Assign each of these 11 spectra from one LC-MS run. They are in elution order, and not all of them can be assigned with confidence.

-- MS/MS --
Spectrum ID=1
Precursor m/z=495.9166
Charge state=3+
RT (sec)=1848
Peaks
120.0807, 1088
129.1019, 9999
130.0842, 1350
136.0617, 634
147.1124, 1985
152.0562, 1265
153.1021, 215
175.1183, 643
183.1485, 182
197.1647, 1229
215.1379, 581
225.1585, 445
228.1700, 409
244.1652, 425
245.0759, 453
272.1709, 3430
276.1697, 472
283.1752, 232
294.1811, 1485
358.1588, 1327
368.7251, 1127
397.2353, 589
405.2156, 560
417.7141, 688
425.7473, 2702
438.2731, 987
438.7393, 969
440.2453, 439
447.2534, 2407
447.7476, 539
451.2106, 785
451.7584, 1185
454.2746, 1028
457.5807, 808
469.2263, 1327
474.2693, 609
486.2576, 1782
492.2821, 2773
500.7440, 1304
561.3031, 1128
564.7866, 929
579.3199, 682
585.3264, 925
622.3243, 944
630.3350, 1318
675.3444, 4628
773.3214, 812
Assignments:
120.0807	F immonium
129.1019	y1-H2O
130.0842	y1-NH3
147.1124	y1
225.1585	b2-NH3
228.1700	int VK
245.0759	int ED
276.1697	y2-H2O
294.1811	y2
358.1588	int LED
451.2106	y7++
451.7584	y8-H3PO4++
469.2263	b4-NH3
474.2693	y4-H2O
486.2576	b4
492.2821	y4
500.7440	y8++
561.3031	y5-H3PO4
585.3264	b5
630.3350	y11-H3PO4++
675.3444	y6-H3PO4
773.3214	y6
Best candidate: KLEDVKNS[+79.9663]PTFK (near certain, 98%)
Modified residues: phosphorylation on S8; Formula: C63H105N16O23P; Backbone bonds with an ion: 6 of 11; Protein's organism: Homo sapiens

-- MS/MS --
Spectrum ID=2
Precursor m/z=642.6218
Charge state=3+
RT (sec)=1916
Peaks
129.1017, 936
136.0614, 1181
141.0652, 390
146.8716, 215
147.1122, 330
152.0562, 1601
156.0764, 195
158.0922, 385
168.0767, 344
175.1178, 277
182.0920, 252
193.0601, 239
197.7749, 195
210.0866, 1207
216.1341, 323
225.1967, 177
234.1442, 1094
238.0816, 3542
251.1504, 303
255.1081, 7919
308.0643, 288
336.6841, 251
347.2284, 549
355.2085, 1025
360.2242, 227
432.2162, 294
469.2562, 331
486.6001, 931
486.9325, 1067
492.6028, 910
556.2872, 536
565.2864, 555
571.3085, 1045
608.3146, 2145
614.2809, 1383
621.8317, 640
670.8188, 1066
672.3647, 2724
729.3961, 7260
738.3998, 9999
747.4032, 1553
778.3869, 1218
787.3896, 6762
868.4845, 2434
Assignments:
129.1017	y1-H2O
141.0652	b2-H3PO4
147.1122	y1
216.1341	y2-H2O
234.1442	y2
251.1504	int HI
255.1081	b3-H3PO4
336.6841	y6++
347.2284	y3
355.2085	int PTR
469.2562	y9-H3PO4++
672.3647	y6
738.3998	y14-H3PO4++
778.3869	y14-H2O++
787.3896	y14++
868.4845	y8
Best candidate: S[+79.9663]ANPTRPSS[+79.9663]PVTSHISK (very likely, 95%)
Modified residues: phosphorylation on S1 and phosphorylation on S9; Formula: C74H126N24O32P2; Backbone bonds with an ion: 6 of 16; Protein's organism: Homo sapiens

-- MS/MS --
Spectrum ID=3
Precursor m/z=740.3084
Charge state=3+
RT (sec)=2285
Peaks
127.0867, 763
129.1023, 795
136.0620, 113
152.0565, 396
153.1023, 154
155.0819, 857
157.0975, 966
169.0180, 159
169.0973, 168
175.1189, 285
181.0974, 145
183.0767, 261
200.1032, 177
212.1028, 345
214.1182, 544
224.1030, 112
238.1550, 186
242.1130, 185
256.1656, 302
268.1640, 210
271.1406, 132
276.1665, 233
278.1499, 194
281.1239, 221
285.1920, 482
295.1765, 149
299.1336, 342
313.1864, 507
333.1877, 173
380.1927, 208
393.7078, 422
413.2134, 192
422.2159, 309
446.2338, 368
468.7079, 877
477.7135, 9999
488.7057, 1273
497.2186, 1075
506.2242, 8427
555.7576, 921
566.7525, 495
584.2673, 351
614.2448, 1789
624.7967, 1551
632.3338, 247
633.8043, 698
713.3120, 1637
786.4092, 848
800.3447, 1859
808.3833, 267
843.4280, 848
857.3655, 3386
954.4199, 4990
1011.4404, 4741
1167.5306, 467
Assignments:
155.0819	b2-H3PO4
175.1189	y1
212.1028	int GPG
224.1030	int PGS-H2O
242.1130	int PGS
276.1665	y2
299.1336	int GPGS
468.7079	y9-H2O++
477.7135	y9++
584.2673	b11-H3PO4++
800.3447	y7
954.4199	y9
1167.5306	b11-H3PO4
Best candidate: T[+79.9663]AVSM[+15.9949]SAHPTWGPGSGRS[+79.9663]TR (long shot, 30%) / T[+79.9663]AVSM[+15.9949]SAHPTWGPGS[+79.9663]GRSTR (long shot, 30%)

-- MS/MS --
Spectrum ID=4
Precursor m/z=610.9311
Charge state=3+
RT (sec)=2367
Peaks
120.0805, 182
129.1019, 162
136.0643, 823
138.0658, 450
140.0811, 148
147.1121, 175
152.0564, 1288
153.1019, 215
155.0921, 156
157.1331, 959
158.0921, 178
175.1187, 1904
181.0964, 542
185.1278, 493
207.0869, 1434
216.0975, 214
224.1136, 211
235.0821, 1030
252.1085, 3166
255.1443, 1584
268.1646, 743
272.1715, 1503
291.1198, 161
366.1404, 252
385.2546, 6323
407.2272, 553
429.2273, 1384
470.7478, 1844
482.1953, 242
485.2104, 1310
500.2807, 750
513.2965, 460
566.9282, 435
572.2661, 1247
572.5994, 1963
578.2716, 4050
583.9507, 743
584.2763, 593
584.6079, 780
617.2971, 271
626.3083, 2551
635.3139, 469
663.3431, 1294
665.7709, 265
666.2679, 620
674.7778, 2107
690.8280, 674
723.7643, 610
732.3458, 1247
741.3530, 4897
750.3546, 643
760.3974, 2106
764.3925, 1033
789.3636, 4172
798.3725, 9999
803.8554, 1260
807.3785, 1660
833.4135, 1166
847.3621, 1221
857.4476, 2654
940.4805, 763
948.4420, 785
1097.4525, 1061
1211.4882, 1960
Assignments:
120.0805	F immonium
158.0921	y1-NH3
175.1187	y1
216.0975	int NT
224.1136	a2
235.0821	b2-NH3
252.1085	b2
255.1443	y2-NH3
272.1715	y2
385.2546	y3
482.1953	b4
485.2104	b8-H3PO4++
500.2807	y4
578.2716	prec-H3PO4+++
626.3083	y10-H3PO4++
663.3431	y5
674.7778	b11-H3PO4++
690.8280	y11-H3PO4++
723.7643	b11++
741.3530	y12-H3PO4++
764.3925	y6
798.3725	y13-H3PO4++
833.4135	y7-H3PO4
847.3621	y13++
948.4420	y8-H3PO4
Best candidate: HNTEFRDS[+79.9663]TYDLPR (near certain, 99%)
Modified residues: phosphorylation on S8; Formula: C75H112N23O29P; Backbone bonds with an ion: 9 of 13; Protein's organism: Homo sapiens

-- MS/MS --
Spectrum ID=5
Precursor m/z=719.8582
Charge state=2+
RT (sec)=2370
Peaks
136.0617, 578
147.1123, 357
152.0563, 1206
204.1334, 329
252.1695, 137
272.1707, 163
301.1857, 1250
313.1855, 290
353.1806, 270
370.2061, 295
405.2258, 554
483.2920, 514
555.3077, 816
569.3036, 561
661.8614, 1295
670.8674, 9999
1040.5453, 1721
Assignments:
147.1123	y1
204.1334	y2
301.1857	y3
370.2061	y4-H3PO4
405.2258	b3
483.2920	y5-H3PO4
569.3036	b11-H3PO4++
670.8674	prec-H3PO4++
1040.5453	b10-H3PO4
Best candidate: RFTPPSTALS[+79.9663]PGK (near certain, 98%)
Modified residues: phosphorylation on S10; Formula: C61H100N17O21P; Backbone bonds with an ion: 4 of 12; Protein's organism: Homo sapiens

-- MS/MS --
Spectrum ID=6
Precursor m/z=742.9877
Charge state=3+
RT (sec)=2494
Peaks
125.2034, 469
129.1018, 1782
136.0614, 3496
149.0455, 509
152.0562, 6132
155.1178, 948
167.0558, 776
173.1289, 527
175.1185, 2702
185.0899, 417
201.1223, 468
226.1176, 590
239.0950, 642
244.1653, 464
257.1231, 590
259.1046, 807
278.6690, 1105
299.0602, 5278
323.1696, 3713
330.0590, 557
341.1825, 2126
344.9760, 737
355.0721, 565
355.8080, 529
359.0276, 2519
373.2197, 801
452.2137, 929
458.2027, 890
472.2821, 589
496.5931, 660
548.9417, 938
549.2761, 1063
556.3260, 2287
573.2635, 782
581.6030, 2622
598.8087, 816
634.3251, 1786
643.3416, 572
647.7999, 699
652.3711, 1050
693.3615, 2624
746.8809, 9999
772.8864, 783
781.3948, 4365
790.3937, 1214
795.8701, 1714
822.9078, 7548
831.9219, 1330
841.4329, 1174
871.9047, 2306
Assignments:
175.1185	y1
278.6690	y4++
452.2137	b5-H3PO4
556.3260	y4
598.8087	y10-H3PO4++
634.3251	y11-H3PO4++
647.7999	y10++
746.8809	y13-H3PO4++
790.3937	y14-H3PO4++
795.8701	y13++
Best candidate: [-17.0265]-QGS[+79.9663]ITSPQANEQSVT[+79.9663]PQRR (toss-up, 45%) / [-17.0265]-QGS[+79.9663]ITSPQANEQS[+79.9663]VTPQRR (long shot, 20%) / [-17.0265]-QGSIT[+79.9663]SPQANEQSVT[+79.9663]PQRR (long shot, 10%) / [-17.0265]-QGSIT[+79.9663]SPQANEQS[+79.9663]VTPQRR (long shot, 5%)
Protein's organism: Homo sapiens

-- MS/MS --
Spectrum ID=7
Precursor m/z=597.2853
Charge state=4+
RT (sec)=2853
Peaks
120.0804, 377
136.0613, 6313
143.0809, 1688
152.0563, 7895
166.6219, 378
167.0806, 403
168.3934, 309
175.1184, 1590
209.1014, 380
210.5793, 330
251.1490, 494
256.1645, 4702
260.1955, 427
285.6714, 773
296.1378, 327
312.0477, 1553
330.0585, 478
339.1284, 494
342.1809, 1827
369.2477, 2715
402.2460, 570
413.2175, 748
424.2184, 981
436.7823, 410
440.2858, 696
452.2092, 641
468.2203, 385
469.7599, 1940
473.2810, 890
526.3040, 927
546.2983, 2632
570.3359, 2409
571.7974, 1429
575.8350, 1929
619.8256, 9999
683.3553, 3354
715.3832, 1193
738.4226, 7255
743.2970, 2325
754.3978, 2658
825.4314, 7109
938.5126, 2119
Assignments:
167.0806	b2-H3PO4
175.1184	y1
285.6714	y6++
402.2460	y4
473.2810	y5
570.3359	y6
715.3832	y15-NH3++
738.4226	y8
743.2970	b7-H3PO4
Best candidate: S[+79.9663]PTM[+15.9949]EQAVQTASAHLPAPAAVGR (very likely, 90%)
Modified residues: phosphorylation on S1 and oxidation on M4; Formula: C97H161N30O36PS; Backbone bonds with an ion: 5 of 22; Protein's organism: Homo sapiens

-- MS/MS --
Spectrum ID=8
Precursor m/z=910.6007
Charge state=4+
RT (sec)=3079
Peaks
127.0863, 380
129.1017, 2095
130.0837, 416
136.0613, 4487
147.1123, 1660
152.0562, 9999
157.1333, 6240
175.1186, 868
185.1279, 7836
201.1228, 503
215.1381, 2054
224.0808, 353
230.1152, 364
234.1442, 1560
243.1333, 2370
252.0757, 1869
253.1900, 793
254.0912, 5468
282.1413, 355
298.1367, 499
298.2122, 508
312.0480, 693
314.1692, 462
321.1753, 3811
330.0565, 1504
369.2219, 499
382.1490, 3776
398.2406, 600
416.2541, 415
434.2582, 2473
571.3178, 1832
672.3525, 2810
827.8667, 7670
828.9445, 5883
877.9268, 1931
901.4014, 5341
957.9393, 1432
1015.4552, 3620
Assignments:
129.1017	y1-H2O
130.0837	y1-NH3
147.1123	y1
157.1333	a2
185.1279	b2
234.1442	y2
298.2122	b3
314.1692	int ALE
321.1753	y3
434.2582	y4
571.3178	y5
1015.4552	b9-H2O
Best candidate: IALES[+79.9663]EGRPEEQMESDNC[+57.0215]S[+79.9663]GGDDDWTHLSSK (long shot, 20%) / IALES[+79.9663]EGRPEEQMES[+79.9663]DNC[+57.0215]SGGDDDWTHLSSK (long shot, 15%) / IALESEGRPEEQMES[+79.9663]DNC[+57.0215]S[+79.9663]GGDDDWTHLSSK (long shot, 10%)

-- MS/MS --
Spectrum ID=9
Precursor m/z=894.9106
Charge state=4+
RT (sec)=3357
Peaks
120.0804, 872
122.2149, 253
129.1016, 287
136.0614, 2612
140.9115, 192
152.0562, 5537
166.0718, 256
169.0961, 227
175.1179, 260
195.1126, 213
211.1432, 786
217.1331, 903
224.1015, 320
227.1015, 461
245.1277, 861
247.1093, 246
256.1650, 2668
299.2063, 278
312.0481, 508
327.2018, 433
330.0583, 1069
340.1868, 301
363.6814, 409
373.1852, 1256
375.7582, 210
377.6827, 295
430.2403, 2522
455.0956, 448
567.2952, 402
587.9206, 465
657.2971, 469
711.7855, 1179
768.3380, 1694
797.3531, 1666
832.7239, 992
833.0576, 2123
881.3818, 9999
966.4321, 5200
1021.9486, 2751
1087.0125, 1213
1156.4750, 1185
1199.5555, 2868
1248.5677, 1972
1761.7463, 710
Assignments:
120.0804	F immonium
169.0961	int AP
175.1179	y1
195.1126	int PP
211.1432	int LP
217.1331	int PF-CO
227.1015	int PE
245.1277	int PF
256.1650	b3
299.2063	a4
327.2018	b4
340.1868	int PEL
373.1852	int PFQ
430.2403	y4
567.2952	y5
587.9206	y15+++
711.7855	y12++
768.3380	y13++
832.7239	y22+++
833.0576	y22+++ isotope
881.3818	y15++
966.4321	y17++
1021.9486	y18-NH3++
1087.0125	y19++
1156.4750	y10
1248.5677	y22++
1761.7463	y15
Best candidate: AAIAPFQSAGS[+79.9663]PPELQGLPELHEEC[+57.0215]EGNHPSAR (likely, 70%) / AAIAPFQS[+79.9663]AGSPPELQGLPELHEEC[+57.0215]EGNHPSAR (long shot, 20%)
Protein's organism: Homo sapiens

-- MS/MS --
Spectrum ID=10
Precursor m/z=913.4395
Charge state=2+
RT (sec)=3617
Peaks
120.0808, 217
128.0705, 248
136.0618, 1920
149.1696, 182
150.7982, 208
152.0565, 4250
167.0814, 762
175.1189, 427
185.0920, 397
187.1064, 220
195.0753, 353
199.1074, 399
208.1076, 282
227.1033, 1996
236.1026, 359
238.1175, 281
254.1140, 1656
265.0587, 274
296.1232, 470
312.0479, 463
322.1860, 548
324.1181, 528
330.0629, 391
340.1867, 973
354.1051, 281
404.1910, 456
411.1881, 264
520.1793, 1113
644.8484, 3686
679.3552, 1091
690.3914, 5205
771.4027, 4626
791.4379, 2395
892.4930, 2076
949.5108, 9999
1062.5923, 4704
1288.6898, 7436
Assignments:
120.0808	F immonium
167.0814	int PS-H2O
175.1189	y1
185.0920	int PS
187.1064	b2
199.1074	int TP
227.1033	int PE
265.0587	int S[+79.9663]P
322.1860	y2
340.1867	int PEL
354.1051	b3
411.1881	int PSPE
520.1793	b5-H2O
644.8484	y12++
679.3552	y13-H2O++
690.3914	y6
771.4027	y15-H3PO4++
791.4379	y7
892.4930	y8
949.5108	y9
1062.5923	y10
1288.6898	y12
Best candidate: VSS[+79.9663]PSPELGTTPASIFR (likely, 65%) / VSSPS[+79.9663]PELGTTPASIFR (long shot, 35%)
Protein's organism: Homo sapiens

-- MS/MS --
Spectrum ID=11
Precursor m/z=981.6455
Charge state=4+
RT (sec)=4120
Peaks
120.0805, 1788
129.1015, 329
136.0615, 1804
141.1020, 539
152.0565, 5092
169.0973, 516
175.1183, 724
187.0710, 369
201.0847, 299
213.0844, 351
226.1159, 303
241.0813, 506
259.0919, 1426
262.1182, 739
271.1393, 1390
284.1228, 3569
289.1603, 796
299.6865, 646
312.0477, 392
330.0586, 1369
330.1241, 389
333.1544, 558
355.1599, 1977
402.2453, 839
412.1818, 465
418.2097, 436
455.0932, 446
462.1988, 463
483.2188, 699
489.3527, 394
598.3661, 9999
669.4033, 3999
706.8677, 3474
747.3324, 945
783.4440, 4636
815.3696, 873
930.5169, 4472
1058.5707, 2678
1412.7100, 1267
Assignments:
120.0805	F immonium
129.1015	a2
141.1020	int AP-CO
169.0973	int AP
175.1183	y1
187.0710	int GE
201.0847	int AE
241.0813	int EE-H2O
259.0919	int EE
262.1182	int NF
271.1393	b3
284.1228	int PAD
289.1603	y2
299.6865	y5++
333.1544	int NFA
355.1599	int APAD
402.2453	y3
412.1818	int PADAG
418.2097	b4
462.1988	int NFAE
483.2188	int PADAGA
598.3661	y5
669.4033	y6
706.8677	y14++
747.3324	b7
783.4440	y7
930.5169	y8
1058.5707	y10
1412.7100	y14
Best candidate: GVNFAEEPMQS[+79.9663]DS[+79.9663]EDGEEEEAAPADAGAFNAPVINR (very likely, 90%)
Modified residues: phosphorylation on S11 and phosphorylation on S13; Formula: C157H237N43O69P2S; Backbone bonds with an ion: 12 of 35; Protein's organism: Homo sapiens

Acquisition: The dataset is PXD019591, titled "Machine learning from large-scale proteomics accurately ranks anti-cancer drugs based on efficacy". Sample from Homo sapiens. Sample details: material: cancer cell line. Enzyme used for proteolysis: trypsin. MS/MS acquired on Q Exactive Plus.